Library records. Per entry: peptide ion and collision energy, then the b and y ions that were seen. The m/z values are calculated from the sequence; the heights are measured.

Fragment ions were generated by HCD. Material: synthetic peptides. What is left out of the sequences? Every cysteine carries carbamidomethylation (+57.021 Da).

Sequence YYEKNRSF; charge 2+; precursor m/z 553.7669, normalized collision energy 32
166.086 : 2 [y1]
326.182 : 3 [y5++]
327.134 : 17 [b2]
390.704 : 9 [y6++]
409.219 : 5 [y3]
427.711 : 2 [b6++]
456.177 : 3 [b3]
471.227 : 2 [b7++]
472.235 : 44 [y7++]
523.262 : 26 [y4]
651.357 : 47 [y5]
780.400 : 100 [y6]
943.463 : 27 [y7]

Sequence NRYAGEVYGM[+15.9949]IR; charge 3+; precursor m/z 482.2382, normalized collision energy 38
175.119 : 16 [y1]
271.151 : 10 [b2]
288.203 : 7 [y2]
328.165 : 2 [y5++]
434.215 : 6 [b3]
435.238 : 4 [y3]
492.260 : 40 [y4]
505.252 : 7 [b4]
562.273 : 26 [b5]
655.323 : 31 [y5]
691.316 : 100 [b6]
754.392 : 2 [y6]
790.384 : 13 [b7]

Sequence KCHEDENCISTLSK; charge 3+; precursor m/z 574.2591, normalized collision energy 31
147.113 : 11 [y1]
234.145 : 31 [y2]
278.121 : 2 [b4++]
289.133 : 2 [b2]
324.700 : 1 [y6++]
335.634 : 20 [b5++]
347.229 : 11 [y3]
400.156 : 14 [b6++]
404.715 : 6 [y7++]
426.192 : 7 [b3]
448.277 : 11 [y4]
457.177 : 25 [b7++]
461.737 : 2 [y8++]
535.309 : 100 [y5]
537.192 : 35 [b8++]
555.234 : 5 [b4]
593.734 : 10 [b9++]
637.250 : 2 [b10++]
648.393 : 44 [y6]
670.261 : 11 [b5]
687.774 : 2 [b11++]
716.822 : 2 [y12++]
787.832 : 2 [b13++]
796.838 : 3 [y13++]
799.304 : 10 [b6]
808.423 : 26 [y7]
913.347 : 12 [b7]
922.466 : 9 [y8]
1051.509 : 2 [y9]
1073.378 : 7 [b8]
1186.462 : 1 [b9]

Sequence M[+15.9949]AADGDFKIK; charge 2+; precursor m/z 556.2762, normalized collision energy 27
147.113 : 28 [y1]
219.080 : 66 [b2]
260.197 : 13 [y2]
290.117 : 24 [b3]
388.292 : 3 [y3]
405.144 : 14 [b4]
411.721 : 3 [y7++]
447.240 : 8 [y8++]
535.360 : 17 [y4]
577.192 : 8 [b6]
707.409 : 32 [y6]
724.261 : 3 [b7]
822.436 : 65 [y7]
852.356 : 6 [b8]
893.473 : 100 [y8]
964.510 : 25 [y9]
965.440 : 15 [b9]

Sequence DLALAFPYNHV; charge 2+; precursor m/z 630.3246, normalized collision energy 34
229.118 : 81 [b2]
255.145 : 23 [y2]
300.155 : 100 [b3]
315.156 : 5 [y5++]
369.188 : 17 [y3]
388.690 : 5 [y6++]
413.239 : 17 [b4]
484.277 : 6 [b5]
532.251 : 5 [y4]
629.304 : 67 [y5]
776.373 : 31 [y6]
847.410 : 21 [y7]
960.494 : 9 [y8]
1031.531 : 5 [y9]

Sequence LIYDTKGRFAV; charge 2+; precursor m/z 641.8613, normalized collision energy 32
118.086 : 2 [y1]
189.123 : 1 [y2]
227.175 : 37 [b2]
339.208 : 2 [y6++]
389.732 : 22 [y7++]
390.239 : 7 [b3]
447.246 : 11 [y8++]
474.269 : 3 [b8++]
492.293 : 2 [y4]
505.266 : 3 [b4]
528.777 : 72 [y9++]
547.803 : 2 [b9++]
549.314 : 35 [y5]
583.322 : 4 [b10++]
585.319 : 21 [y10++]
606.313 : 1 [b5]
677.409 : 21 [y6]
778.457 : 42 [y7]
893.484 : 46 [y8]
947.531 : 1 [b8]
1056.547 : 100 [y9]
1169.631 : 4 [y10]